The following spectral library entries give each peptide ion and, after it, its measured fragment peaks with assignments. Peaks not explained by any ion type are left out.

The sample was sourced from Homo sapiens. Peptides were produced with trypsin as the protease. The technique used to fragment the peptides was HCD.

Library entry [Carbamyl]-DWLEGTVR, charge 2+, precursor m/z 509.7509
(131.045,28) [a1]
(158.093,26) [y1-NH3]
(159.041,29) [b1]
(159.092,999) [immonium W]
(175.119,225) [y1]
(201.123,40) [int TV]
(257.161,49) [y2-NH3]
(327.109,76) [b2-H2O]
(345.120,79) [b2]
(414.245,40) [y4-H2O]
(415.232,28) [y4-NH3]
(432.256,302) [y4]
(543.288,75) [y5-H2O]
(544.273,27) [y5-NH3]
(561.299,445) [y5]
(674.385,297) [y6]
(860.461,27) [y7]
Confidence: very strong

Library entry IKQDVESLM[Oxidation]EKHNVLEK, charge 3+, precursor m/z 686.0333
(129.103,999) [y1-H2O]
(147.113,96) [y1]
(242.187,171) [b2]
(258.145,61) [y2-H2O]
(276.156,79) [y2]
(370.245,85) [b3]
(389.240,89) [y3]
(602.351,63) [y5]
(648.337,324) [y16^3]
(664.700,71) [precursor-CH4SO^3]
(665.031,154) [precursor-CH4SO^3 M+1]
(672.356,80) [y11^2]
(736.877,97) [y12^2]
(739.406,110) [y6]
(786.409,62) [y13^2]
(811.928,74) [y14-CH4SO^2]
(834.919,89) [y14-H2O^2]
(843.929,231) [y14^2]
(875.958,164) [y15-CH4SO^2]
(898.953,153) [y15-H2O^2]
(899.446,480) [y15-NH3^2]
(907.958,412) [y15^2]
(908.456,543) [y15^2 M+1]
Confidence: very strong

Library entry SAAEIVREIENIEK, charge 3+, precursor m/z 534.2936
(102.056,110) [immonium E]
(129.103,157) [y1-H2O]
(130.088,100) [y1-NH3]
(131.082,999) [a2]
(147.114,192) [y1]
(159.078,610) [b2]
(173.093,75) [int AE-CO]
(201.088,107) [int AE]
(230.114,82) [b3]
(258.146,138) [y2-H2O]
(276.157,134) [y2]
(503.285,53) [y4]
(565.319,126) [y9^2]
(621.860,263) [y10^2]
(632.331,66) [y5]
(686.383,367) [y11^2]
(713.384,48) [y12-NH3^2]
(721.901,911) [y12^2]
(757.420,123) [y13^2]
Confidence: very strong

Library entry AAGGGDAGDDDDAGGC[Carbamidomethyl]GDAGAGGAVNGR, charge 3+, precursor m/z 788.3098
(175.120,29) [y1]
(200.105,25) [b3]
(218.060,46) [int GC[Carbamidomethyl]]
(232.141,47) [y2]
(244.093,51) [int GDA]
(275.081,40) [int GGC[Carbamidomethyl]]
(333.086,105) [int C[Carbamidomethyl]GD]
(346.183,163) [y3]
(390.108,50) [int GC[Carbamidomethyl]GD]
(429.175,126) [b6]
(445.252,175) [y4]
(500.209,129) [b7]
(516.290,44) [y5]
(557.233,32) [b8]
(573.312,300) [y6]
(630.333,999) [y7]
(672.264,53) [b9]
(701.370,264) [y8]
(758.390,784) [y9]
(829.423,209) [y10]
(944.456,63) [y11]
(999.331,51) [b12-H2O]
(1001.475,188) [y12]
(1017.331,185) [b12]
(1070.355,64) [b13-H2O]
(1088.380,211) [b13]
(1145.397,97) [b14]
(1184.398,44) [b15-H2O]
(1202.413,47) [b15]
Confidence: very strong